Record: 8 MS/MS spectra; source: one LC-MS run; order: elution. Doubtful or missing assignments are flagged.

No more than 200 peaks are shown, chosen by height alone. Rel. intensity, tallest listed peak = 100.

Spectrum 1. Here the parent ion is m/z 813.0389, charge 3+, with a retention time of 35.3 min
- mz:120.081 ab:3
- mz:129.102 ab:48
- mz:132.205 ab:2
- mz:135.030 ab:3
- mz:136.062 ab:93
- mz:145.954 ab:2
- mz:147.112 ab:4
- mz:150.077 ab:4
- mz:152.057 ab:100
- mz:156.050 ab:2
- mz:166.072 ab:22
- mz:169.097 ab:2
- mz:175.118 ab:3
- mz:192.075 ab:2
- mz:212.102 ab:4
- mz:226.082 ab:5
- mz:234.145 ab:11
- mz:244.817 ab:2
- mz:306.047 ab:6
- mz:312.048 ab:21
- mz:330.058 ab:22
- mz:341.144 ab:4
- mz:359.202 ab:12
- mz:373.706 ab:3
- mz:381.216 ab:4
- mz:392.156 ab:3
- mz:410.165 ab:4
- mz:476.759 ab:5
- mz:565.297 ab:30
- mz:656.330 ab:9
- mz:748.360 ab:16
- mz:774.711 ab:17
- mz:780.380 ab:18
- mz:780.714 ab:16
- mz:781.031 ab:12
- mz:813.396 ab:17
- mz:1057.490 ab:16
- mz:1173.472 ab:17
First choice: (-17.03)-QNSPAGNKENIKPNETS(+79.97)PSFSK
Assignment confidence: 75%
Other contenders: (-17.03)-QNSPAGNKENIKPNET(+79.97)SPSFSK [10%]
Localization is not certain.
Neutral mass: 2436.095 Da
Fragment ions for the leading candidate: 120.081 -> imm. F; 129.102 -> y1-18; 147.112 -> y1; 226.082 -> b2; 234.145 -> y2; 381.216 -> y3; 392.156 -> b4-18; 410.165 -> b4; 565.297 -> y5; 780.380 -> precursor-98^3; 780.714 -> precursor-98^3 iso1; 1173.472 -> y10

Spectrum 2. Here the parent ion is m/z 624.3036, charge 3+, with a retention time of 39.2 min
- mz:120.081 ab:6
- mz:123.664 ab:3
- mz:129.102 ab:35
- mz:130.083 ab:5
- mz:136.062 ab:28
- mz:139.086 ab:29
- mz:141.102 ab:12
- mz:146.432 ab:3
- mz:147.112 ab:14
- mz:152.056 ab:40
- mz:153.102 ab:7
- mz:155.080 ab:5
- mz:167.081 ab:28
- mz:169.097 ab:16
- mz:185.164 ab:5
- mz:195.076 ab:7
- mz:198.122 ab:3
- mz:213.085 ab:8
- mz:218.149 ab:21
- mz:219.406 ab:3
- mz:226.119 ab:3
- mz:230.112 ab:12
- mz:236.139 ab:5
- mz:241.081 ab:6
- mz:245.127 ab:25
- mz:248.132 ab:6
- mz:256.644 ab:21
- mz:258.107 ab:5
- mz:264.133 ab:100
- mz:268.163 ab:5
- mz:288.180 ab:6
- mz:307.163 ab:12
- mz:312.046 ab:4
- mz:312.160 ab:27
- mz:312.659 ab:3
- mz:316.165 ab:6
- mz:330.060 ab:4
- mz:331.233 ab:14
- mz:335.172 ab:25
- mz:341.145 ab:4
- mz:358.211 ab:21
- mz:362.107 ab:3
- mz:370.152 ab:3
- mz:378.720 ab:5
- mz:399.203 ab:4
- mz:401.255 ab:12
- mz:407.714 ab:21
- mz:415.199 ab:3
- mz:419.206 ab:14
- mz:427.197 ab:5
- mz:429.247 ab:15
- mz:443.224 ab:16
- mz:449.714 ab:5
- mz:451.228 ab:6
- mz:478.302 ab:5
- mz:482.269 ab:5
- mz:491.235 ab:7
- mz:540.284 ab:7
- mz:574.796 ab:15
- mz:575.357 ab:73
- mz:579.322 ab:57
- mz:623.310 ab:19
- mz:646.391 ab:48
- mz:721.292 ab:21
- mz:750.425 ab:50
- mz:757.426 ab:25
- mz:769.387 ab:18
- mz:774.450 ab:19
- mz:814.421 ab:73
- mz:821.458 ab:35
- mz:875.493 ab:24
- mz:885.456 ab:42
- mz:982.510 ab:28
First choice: KSTGS(+79.97)PTQETQAPFIAK
Assignment confidence: 70%
Other contenders: KS(+79.97)TGSPTQETQAPFIAK [20%]; KST(+79.97)GSPTQETQAPFIAK [5%]
Localization is not certain.
Neutral mass: 1869.889 Da
Fragment ions for the leading candidate: 120.081 -> imm. F; 129.102 -> y1-18; 130.083 -> y1-17; 147.112 -> y1; 198.122 -> b2-18; 218.149 -> y2; 288.180 -> y5^2; 316.165 -> APF internal; 331.233 -> y3; 358.211 -> PFI internal; 370.152 -> b7^2; 429.247 -> y8-18^2; 443.224 -> b5-98; 449.714 -> b9-98^2; 478.302 -> y4; 575.357 -> y5; 646.391 -> y6; 721.292 -> b7-18; 757.426 -> y7-17; 769.387 -> b8-98; 774.450 -> y7; 875.493 -> y8

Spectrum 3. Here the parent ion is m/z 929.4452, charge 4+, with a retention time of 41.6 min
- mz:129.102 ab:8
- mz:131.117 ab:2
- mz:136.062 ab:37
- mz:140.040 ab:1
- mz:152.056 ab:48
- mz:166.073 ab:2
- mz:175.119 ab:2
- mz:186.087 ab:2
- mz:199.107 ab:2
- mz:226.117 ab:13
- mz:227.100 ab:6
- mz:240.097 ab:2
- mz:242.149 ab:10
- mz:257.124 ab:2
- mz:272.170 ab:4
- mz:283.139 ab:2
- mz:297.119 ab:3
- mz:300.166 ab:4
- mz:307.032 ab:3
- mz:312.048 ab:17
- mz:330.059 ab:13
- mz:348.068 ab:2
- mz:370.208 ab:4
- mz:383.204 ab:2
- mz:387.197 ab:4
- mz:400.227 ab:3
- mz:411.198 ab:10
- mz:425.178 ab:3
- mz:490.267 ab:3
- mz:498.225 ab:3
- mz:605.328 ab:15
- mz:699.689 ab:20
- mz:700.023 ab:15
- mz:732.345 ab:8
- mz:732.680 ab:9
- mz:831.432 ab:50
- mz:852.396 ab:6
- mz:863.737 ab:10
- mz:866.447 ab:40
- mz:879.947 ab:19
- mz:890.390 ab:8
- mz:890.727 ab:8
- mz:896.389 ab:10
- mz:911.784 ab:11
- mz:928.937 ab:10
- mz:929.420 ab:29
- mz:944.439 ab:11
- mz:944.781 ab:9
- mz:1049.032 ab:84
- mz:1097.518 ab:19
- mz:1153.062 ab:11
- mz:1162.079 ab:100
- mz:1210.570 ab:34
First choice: LQQGAGLESPQGQPEPGAAS(+79.97)PQRQQDLHLESPQR
Assignment confidence: 85%
Other contenders: something unlisted [15%]
PTMs: phosphorylation on S20
Neutral mass: 3713.752 Da
Order not shown by the fragments: L1-Q2, G4-S9, P10-E15, P16-D26, H28-S31, P32-Q33
Fragment ions: 175.119 -> y1; 186.087 -> GAG internal; 226.117 -> PGA internal; 242.149 -> b2; 257.124 -> QGA internal; 283.139 -> PQG internal; 370.208 -> b3; 383.204 -> y3-17; 400.227 -> y3; 411.198 -> PQGQ internal; 490.267 -> y8^2; 732.345 -> y19^3; 732.680 -> y19^3 iso1; 866.447 -> y7; 944.439 -> y25^3; 944.781 -> y25^3 iso1; 1049.032 -> y19-98^2; 1162.079 -> y21-98^2

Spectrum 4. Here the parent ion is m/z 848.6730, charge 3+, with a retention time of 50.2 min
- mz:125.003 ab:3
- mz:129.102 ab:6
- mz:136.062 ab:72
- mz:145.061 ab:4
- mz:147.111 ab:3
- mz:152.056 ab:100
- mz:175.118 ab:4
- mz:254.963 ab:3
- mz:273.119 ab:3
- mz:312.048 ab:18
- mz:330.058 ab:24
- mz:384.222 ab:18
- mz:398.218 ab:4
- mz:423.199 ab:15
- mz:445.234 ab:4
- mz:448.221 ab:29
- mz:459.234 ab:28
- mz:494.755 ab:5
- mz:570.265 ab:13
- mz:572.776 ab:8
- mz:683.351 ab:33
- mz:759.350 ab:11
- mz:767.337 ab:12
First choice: DGLHFLPHASSSAQS(+79.97)PC(+57.02)GS(+79.97)PGM(+15.99)K
Assignment confidence: 40%
Other contenders: DGLHFLPHASS(+79.97)SAQSPC(+57.02)GS(+79.97)PGM(+15.99)K [20%]; DGLHFLPHAS(+79.97)SSAQSPC(+57.02)GS(+79.97)PGM(+15.99)K [10%]; DGLHFLPHASSS(+79.97)AQSPC(+57.02)GS(+79.97)PGM(+15.99)K [10%]; something unlisted [20%]
Localization is not certain.
Neutral mass: 2542.997 Da
Fragment ions for the leading candidate: 129.102 -> y1-18; 145.061 -> a2; 147.111 -> y1; 384.222 -> y4-64; 398.218 -> LHF internal; 423.199 -> b4; 448.221 -> y4; 459.234 -> b8^2; 494.755 -> b9^2; 570.265 -> b5; 572.776 -> b11-18^2; 683.351 -> b6; 759.350 -> b15-98^2

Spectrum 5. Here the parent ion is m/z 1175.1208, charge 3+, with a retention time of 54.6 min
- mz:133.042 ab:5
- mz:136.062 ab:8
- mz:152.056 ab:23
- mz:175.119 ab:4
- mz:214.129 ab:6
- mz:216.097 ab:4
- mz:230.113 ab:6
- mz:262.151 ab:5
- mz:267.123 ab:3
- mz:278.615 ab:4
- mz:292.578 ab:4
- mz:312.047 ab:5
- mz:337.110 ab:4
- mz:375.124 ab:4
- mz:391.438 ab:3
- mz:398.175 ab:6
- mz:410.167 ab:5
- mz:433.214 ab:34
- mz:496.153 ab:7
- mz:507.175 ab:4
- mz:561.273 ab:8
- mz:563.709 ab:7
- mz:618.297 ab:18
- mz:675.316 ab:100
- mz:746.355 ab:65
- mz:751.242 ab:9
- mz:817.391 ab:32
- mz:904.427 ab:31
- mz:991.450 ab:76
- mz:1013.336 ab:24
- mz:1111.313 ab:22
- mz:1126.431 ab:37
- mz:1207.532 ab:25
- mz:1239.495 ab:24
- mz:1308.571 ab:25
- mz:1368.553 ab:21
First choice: RGS(+79.97)DAS(+79.97)DFDLLETQSAC(+57.02)SDTSESSAAGGQGNSR
Assignment confidence: 99%
PTMs: phosphorylation on S3, phosphorylation on S6 and carbamidomethylation on C17
Neutral mass: 3522.341 Da
Order not shown by the fragments: R1-G2, S3-D4, A5-D9, L10-D19, S21-E22, G30-N31
Fragment ions: 133.042 -> imm. C(cam); 175.119 -> y1; 214.129 -> b2; 216.097 -> QS internal; 230.113 -> TQ internal; 262.151 -> y2; 398.175 -> b4-98; 433.214 -> y4; 496.153 -> b4; 507.175 -> b9-98^2; 561.273 -> y5; 563.709 -> b10-98^2; 618.297 -> y6; 675.316 -> y7; 746.355 -> y8; 751.242 -> b7-98; 817.391 -> y9; 904.427 -> y10; 991.450 -> y11; 1013.336 -> b9-98; 1111.313 -> b9; 1126.431 -> b10-98; 1207.532 -> y13; 1239.495 -> b11-98; 1308.571 -> y14; 1368.553 -> b12-98

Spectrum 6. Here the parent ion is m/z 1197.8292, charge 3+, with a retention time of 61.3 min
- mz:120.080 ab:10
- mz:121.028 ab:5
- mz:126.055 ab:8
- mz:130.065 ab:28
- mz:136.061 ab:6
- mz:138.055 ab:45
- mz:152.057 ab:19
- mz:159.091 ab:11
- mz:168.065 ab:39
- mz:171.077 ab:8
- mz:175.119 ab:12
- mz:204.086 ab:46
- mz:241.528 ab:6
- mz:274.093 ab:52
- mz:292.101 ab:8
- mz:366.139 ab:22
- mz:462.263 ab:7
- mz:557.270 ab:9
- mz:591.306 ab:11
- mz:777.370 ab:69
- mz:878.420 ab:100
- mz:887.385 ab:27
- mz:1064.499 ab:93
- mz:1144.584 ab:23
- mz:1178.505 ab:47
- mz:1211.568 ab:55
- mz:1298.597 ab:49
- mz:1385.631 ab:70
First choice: AREEASNESGFWS(+79.97)ADETSTASSFWTGEETSVR
Assignment confidence: 30%
Other contenders: AREEASNESGFWSADETS(+79.97)TASSFWTGEETSVR [30%]; AREEASNESGFWSADET(+79.97)STASSFWTGEETSVR [15%]; AREEASNESGFWSADETST(+79.97)ASSFWTGEETSVR [10%]
Localization is not certain.
Neutral mass: 3590.466 Da
Fragment ions for the leading candidate: 120.080 -> imm. F; 159.091 -> imm. W; 175.119 -> y1; 462.263 -> y4; 557.270 -> b5; 591.306 -> y5; 777.370 -> y7; 878.420 -> y8; 887.385 -> b8; 1064.499 -> y9; 1178.505 -> b11; 1211.568 -> y10; 1298.597 -> y11; 1385.631 -> y12

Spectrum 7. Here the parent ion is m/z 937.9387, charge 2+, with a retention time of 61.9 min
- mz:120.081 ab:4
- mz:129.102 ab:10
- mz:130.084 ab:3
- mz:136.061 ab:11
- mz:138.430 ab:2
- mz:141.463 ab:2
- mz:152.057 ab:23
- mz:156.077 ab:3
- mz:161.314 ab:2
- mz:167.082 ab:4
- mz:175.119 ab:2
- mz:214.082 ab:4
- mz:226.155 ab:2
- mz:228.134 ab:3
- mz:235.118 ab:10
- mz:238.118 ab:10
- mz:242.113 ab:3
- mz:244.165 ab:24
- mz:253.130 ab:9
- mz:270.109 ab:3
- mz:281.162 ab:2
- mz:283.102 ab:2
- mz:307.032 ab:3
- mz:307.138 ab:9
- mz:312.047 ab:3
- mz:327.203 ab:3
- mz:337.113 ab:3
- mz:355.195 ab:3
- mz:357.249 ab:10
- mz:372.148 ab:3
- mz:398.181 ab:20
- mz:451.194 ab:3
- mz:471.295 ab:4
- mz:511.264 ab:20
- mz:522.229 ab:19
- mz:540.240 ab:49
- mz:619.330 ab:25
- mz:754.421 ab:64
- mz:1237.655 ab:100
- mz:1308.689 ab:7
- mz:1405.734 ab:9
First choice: SGSAS(+79.97)PAPGDTLPWNLPK
Assignment confidence: 75%
Other contenders: SGS(+79.97)ASPAPGDTLPWNLPK [10%]; S(+79.97)GSASPAPGDTLPWNLPK [5%]
Localization is not certain.
Neutral mass: 1873.863 Da
Fragment ions for the leading candidate: 129.102 -> y1-18; 130.084 -> y1-17; 214.082 -> b3-18; 226.155 -> y2-18; 228.134 -> NL internal; 244.165 -> y2; 270.109 -> PGD internal; 357.249 -> y3; 372.148 -> b5-98; 398.181 -> PWN internal; 471.295 -> y4; 511.264 -> LPWN internal; 540.240 -> b7-98; 619.330 -> y11^2; 754.421 -> y6; 1237.655 -> y11; 1308.689 -> y12; 1405.734 -> y13

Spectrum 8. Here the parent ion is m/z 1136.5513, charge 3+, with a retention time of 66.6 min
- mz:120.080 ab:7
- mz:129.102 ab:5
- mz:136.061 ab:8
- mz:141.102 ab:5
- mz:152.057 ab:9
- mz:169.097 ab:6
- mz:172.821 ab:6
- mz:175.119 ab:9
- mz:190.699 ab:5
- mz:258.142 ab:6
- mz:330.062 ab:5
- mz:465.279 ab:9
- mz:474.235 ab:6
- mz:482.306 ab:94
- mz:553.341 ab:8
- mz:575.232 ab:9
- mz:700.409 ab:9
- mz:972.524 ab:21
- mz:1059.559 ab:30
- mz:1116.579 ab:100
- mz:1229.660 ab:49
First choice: GPS(+79.97)PRPPATAYDAPASAFGSSLLGSGGSAFAPPLR
Assignment confidence: 80%
Other contenders: something unlisted [20%]
Neutral mass: 3406.632 Da
Fragment ions: 120.080 -> imm. F; 141.102 -> PA-28 internal; 169.097 -> PA internal; 175.119 -> y1; 258.142 -> LGS internal; 465.279 -> y4-17; 474.235 -> PASAF internal; 482.306 -> y4; 553.341 -> y5; 575.232 -> b5; 700.409 -> y6; 972.524 -> y10; 1059.559 -> y11; 1116.579 -> y12; 1229.660 -> y13

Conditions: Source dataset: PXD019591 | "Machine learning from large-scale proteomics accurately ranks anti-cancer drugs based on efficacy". The sample comes from Homo sapiens. Sample details: material: cancer cell line. The peptides come from proteins digested with trypsin. What were the spectra measured on? Q Exactive Plus.